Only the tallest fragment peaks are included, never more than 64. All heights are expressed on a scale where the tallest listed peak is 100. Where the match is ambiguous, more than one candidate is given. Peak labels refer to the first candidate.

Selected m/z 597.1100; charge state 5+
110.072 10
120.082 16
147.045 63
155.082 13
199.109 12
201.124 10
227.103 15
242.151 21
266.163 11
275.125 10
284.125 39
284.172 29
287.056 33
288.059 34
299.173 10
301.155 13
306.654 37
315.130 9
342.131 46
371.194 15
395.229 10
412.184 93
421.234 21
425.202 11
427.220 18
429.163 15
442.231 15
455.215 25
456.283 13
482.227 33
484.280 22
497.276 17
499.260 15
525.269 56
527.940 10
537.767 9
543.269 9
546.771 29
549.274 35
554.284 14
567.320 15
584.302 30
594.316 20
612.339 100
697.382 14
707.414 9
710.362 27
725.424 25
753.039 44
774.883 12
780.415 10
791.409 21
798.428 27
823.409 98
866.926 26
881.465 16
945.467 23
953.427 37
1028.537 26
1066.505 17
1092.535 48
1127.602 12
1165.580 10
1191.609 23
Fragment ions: 284.172 y2; 421.234 y3; 584.302 y4; 697.382 y5; 798.428 y6; 945.467 y7; 1092.535 y8; 546.771 y8^2; 1191.609 y9; 710.362 y11^2; 774.883 y12^2; 823.409 y13^2; 549.274 y13^3; 866.926 y14^2; 753.039 y19^3; 242.151 b2; 442.231 b4; 612.339 b6; 725.424 b7; 266.163 y2-H2O; 780.415 y6-H2O; 881.465 y7-CH4SO; 1028.537 y8-CH4SO; 537.767 y8-H2O^2; 1127.602 y9-CH4SO; 791.409 y13-CH4SO^2; 425.202 b4-NH3; 707.414 b7-H2O; 155.082 int. PG; 199.109 int. PE-CO; 201.124 int. IS; 227.103 int. PE; 275.125 int. HH; 284.125 int. PGE; 315.130 int. GEQ; 342.131 int. PED; 371.194 int. EQI; 412.184 int. PGEQ; 427.220 int. ISPE; 429.163 int. SPED; 455.215 int. PEDI; 525.269 int. PGEQI; 554.284 int. PEDIV; 110.072 imm H; 120.082 imm F
Best candidate: LQAELGIPGEQISPEDIVFM(ox)TIYHHK
Estimated confidence: 98%
Calculated mass: 2980.5004 Da
Precursor error: +4.4 ppm
Explained intensity: 74%
From protein: Isopentenyl-diphosphate delta-isomerase 2 (IDI2, Q9BXS1)
Position in protein: 112-137
Taxon: Homo sapiens
Measured neutral mass: 2980.514 Da

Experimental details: Sample from Homo sapiens. Protease for the digest: trypsin. How were the ions fragmented? By HCD.